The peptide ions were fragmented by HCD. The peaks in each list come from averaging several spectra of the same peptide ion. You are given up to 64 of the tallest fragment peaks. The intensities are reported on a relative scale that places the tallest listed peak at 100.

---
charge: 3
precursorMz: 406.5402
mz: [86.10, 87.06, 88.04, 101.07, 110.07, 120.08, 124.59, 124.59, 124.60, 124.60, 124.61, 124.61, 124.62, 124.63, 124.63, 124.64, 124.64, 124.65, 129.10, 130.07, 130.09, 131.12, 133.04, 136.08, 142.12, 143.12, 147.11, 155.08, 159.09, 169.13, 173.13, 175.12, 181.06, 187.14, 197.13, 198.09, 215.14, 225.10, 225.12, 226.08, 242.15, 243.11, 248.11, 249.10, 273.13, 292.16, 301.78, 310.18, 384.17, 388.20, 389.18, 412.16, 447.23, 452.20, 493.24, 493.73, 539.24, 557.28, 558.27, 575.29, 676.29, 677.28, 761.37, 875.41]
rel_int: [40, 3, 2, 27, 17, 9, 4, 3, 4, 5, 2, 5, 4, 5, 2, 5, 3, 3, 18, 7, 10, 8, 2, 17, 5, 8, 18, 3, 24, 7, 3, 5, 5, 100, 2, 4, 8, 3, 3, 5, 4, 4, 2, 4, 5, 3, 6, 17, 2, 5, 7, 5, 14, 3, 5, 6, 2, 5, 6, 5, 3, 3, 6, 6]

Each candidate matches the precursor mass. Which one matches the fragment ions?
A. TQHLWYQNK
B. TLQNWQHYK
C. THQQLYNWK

B
Matched fragment ions of the b and y series: 1 for A, 7 for B and 3 for C.

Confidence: 99%
Identified fragments: a2 at 187.14, L/I immonium at 86.10, Q immonium at 101.07, W immonium at 159.09, y1 at 147.11, y1-H2O at 129.10, Y immonium at 136.08, y2 at 310.18, H immonium at 110.07, y3 at 447.23, y1-NH3 at 130.09, b2 at 215.14, y5 at 761.37, y6 at 875.41, y4-NH3 at 558.27, y7-NH3++ at 493.73, y4 at 575.29, y4-H2O at 557.28, int. LQ at 242.15, int. QN at 243.11, int. WQH at 452.20, N immonium at 87.06, y2-H2O at 292.16, b2-H2O at 197.13